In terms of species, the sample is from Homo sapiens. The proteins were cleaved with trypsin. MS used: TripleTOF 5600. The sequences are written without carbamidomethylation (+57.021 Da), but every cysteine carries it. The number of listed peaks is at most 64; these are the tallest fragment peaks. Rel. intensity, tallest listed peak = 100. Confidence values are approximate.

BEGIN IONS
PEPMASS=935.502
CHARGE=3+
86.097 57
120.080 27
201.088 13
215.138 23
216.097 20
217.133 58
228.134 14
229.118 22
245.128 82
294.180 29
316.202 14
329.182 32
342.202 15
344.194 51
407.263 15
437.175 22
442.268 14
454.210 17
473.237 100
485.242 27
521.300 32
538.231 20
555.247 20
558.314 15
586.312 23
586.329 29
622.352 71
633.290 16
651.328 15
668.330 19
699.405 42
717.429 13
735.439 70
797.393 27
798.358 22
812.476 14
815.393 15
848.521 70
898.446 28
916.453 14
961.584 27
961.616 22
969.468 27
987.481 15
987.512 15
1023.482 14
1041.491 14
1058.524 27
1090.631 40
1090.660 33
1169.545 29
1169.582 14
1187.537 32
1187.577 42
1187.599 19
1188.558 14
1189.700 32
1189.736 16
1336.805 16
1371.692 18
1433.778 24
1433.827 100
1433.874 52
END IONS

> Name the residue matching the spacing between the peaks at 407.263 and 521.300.
Delta = 114.037; match: asparagine (N) (residue mass 114.043).

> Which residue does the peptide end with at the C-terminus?
Lysine, i.e. K.

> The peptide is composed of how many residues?
Peptide length = 26 residues.

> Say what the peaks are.
294.18 -> y2, 407.26 -> y3, 521.30 -> y4, 622.35 -> y5, 735.44 -> y6, 848.52 -> y7, 961.62 -> y8, 1090.66 -> y9, 1189.74 -> y10, 1336.81 -> y11, 1433.83 -> y12, 717.43 -> y12^2, 454.21 -> b5, 555.25 -> b6, 668.33 -> b7, 815.39 -> b8, 916.45 -> b9, 987.48 -> b10, 1058.52 -> b11, 1187.58 -> b12, 1371.69 -> b14, 437.18 -> b5-NH3, 538.23 -> b6-NH3, 797.39 -> b8-H2O, 898.45 -> b9-H2O, 969.47 -> b10-H2O, 1041.49 -> b11-NH3, 1169.55 -> b12-H2O, 201.09 -> AE internal, 215.14 -> TL internal, 216.10 -> TN internal, 217.13 -> PF-CO internal, 228.13 -> NL internal, 229.12 -> VE internal, 245.13 -> PF internal, 329.18 -> LTN internal, 342.20 -> VEI internal, 344.19 -> PFV internal, 442.27 -> LLTN internal, 473.24 -> PFVE internal, 699.41 -> PFVEIL internal, 86.10 -> L/I immonium, 120.08 -> F immonium

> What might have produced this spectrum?
1. GPNNATLFTAAEIAPFVEILLTNLFK (99%)

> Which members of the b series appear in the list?
b5, b6, b7, b8, b9, b10, b11, b12 and b14.

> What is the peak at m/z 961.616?
m/z: 961.616 | Ion: y8 | Description: the last 8 residues (ILLTNLFK), charge 1+